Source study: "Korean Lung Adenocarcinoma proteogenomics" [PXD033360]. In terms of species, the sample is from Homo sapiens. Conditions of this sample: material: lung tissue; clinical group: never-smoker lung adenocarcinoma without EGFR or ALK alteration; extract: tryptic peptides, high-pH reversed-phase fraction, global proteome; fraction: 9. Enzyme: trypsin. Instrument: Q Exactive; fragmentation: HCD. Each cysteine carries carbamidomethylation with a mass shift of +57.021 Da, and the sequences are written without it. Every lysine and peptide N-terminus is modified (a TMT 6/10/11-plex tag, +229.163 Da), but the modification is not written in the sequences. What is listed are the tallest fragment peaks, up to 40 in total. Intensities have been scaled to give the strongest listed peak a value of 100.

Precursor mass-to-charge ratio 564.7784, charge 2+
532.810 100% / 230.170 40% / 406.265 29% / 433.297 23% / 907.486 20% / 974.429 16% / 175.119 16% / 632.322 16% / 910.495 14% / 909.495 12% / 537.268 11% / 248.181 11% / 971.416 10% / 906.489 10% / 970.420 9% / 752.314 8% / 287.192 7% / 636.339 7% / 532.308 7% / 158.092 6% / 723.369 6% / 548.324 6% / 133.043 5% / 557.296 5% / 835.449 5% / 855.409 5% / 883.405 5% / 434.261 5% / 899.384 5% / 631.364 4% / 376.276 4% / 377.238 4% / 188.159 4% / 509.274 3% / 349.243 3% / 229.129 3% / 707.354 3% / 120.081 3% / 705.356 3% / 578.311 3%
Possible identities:
- FCVSCAR: 99%
Backbone bonds with an ion: 6 of 6
Observed mass: 1127.542 Da
Order taken from the database: none
Peak identities: 230.17: intact tag; 175.12: y1; 537.27: b2; 752.31: y6; 636.34: b3; 158.09: y1-NH3; 723.37: b4; 133.04: immonium C(cam); 855.41: a5; 883.41: b5; 377.24: b1; 509.27: a2; 349.24: a1; 229.13: y2-NH3; 120.08: immonium F; 705.36: b4-H2O